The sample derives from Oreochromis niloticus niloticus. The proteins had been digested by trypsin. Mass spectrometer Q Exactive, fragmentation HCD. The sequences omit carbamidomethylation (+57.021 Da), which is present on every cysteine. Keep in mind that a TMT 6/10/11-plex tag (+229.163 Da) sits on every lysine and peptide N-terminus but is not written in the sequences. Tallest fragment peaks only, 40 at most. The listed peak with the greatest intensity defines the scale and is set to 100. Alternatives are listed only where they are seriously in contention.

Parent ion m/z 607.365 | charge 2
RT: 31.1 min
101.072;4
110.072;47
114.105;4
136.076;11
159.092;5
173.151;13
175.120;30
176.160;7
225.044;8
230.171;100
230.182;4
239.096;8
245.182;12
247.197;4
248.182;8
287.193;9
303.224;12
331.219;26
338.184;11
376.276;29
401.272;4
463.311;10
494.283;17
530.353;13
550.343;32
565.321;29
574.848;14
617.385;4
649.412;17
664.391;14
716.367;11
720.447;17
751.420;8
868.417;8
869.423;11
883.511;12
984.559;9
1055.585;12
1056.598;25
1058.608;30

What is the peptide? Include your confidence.
TYAVSSK, almost certain, 99%

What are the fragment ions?
376.276  y1
463.311  y2
550.343  y3
649.412  y4
720.447  y5
883.511  y6
331.219  b1
494.283  b2
565.321  b3
664.391  b4
751.420  b5
303.224  a1
136.076  immonium Y
230.171  cleaved tag